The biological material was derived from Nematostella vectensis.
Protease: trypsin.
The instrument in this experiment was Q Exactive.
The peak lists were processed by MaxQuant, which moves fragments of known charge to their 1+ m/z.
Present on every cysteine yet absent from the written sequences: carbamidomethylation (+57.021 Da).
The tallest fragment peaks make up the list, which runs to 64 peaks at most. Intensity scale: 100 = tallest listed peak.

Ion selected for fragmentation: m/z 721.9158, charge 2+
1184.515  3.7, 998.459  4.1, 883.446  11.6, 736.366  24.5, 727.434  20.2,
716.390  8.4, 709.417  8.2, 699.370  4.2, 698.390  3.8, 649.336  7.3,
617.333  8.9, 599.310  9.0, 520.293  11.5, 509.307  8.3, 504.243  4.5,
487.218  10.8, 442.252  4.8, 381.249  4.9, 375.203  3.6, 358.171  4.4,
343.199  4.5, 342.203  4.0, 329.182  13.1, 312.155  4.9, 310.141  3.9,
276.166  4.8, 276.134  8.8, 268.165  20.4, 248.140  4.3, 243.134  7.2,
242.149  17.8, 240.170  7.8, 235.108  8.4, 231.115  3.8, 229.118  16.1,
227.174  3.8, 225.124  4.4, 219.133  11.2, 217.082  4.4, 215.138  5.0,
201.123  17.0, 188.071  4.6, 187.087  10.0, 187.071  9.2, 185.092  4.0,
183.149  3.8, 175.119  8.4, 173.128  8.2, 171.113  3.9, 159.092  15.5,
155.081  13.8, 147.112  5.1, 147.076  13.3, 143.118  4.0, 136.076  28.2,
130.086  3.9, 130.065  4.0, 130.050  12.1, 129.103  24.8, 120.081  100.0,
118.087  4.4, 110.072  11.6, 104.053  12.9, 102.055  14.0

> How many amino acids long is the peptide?
The peptide is 13 residues long.

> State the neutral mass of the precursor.
1441.817 Da, calculated as (m/z − 1.00728) × 2.

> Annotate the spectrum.
118.09 y1 +V, 219.13 y2 +T, 727.43 y7, 276.13 b2 +QF, 375.20 b3 +V, 504.24 b4 +E, 617.33 b5 +L, 716.39 b6 +V, 201.12 y2-H2O, 329.18 y3-H2O, 709.42 y7-H2O, 358.17 b3-NH3, 487.22 b4-NH3, 599.31 b5-H2O, 698.39 b6-H2O, 699.37 b6-NH3, 248.14 a2, 268.17 internal PGI, 342.20 internal VEL, 343.20 internal IQT, 381.25 internal PGII, 509.31 internal PGIIQ, 102.06 imm. E, 120.08 imm. F

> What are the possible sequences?
QFVELVPGIIQTV [secure]

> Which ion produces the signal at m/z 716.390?
At m/z 716.390: b6, corresponding to the first 6 residues (QFVELV), charge 1+.

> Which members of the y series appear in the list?
y1, y2 and y7.